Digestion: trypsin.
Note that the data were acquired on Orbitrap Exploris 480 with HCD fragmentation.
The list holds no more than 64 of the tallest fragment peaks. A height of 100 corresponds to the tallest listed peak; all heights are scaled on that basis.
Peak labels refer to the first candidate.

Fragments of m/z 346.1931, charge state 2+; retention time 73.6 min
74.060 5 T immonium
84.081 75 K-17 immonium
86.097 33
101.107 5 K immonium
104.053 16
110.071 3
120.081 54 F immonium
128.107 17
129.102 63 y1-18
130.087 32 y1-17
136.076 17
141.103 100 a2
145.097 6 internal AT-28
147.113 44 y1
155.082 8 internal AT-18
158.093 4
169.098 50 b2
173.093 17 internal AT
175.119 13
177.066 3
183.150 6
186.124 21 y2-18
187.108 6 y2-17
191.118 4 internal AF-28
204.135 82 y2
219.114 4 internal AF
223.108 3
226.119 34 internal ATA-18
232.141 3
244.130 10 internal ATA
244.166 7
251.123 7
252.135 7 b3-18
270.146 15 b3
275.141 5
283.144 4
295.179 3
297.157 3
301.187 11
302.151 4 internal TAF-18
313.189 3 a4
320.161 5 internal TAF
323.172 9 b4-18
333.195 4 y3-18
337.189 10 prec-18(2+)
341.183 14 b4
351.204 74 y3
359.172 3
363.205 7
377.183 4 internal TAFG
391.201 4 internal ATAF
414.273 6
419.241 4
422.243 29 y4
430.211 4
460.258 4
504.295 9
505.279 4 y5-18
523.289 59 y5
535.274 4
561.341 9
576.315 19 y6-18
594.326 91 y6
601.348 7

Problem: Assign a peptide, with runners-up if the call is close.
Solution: PATAFGK (prob. 99%)